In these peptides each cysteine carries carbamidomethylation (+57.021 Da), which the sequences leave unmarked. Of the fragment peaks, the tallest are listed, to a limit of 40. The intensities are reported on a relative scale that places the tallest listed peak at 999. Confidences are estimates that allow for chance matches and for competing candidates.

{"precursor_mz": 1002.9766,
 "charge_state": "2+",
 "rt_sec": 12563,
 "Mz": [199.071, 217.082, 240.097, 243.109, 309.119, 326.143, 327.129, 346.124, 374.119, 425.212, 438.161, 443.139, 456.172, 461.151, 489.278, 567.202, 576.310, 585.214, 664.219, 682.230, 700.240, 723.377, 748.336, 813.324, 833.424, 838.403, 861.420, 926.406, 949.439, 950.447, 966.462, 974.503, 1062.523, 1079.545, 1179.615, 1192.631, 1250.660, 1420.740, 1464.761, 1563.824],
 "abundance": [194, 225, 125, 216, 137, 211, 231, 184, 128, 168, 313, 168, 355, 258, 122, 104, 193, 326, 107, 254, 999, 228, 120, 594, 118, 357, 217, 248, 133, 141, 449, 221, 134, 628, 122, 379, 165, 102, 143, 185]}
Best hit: [-17.0265]-QQSEEDLLLQDFSRNLS
Estimated confidence: confident
Formula: C85H133N23O33
Matched intensity: 78%
Protein match: Translocon-associated protein subunit gamma (SSR3, Q9UNL2)
Location: 9-25
Protein's organism: Homo sapiens
Peak assignments:
ion	m/z
internal-SE-18	199.071
internal-SE	217.082
b2	240.097
b3-18	309.119
b3	327.129
internal-SEE	346.124
internal-EED	374.119
b4-18	438.161
b4	456.172
internal-SEED	461.151
y4	489.278
b5-18	567.202
y5	576.310
b5	585.214
b6-18	682.230
b6	700.240
y6	723.377
b7	813.324
y7	838.403
b8	926.406
y8-17	949.439
b16^2	950.447
y8	966.462
y9-17	1062.523
y9	1079.545
y10	1192.631
y12	1420.740

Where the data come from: Species of origin: Homo sapiens. Sample details: method: Q Exactive, LC-MS/MS. Precursors were fragmented using HCD.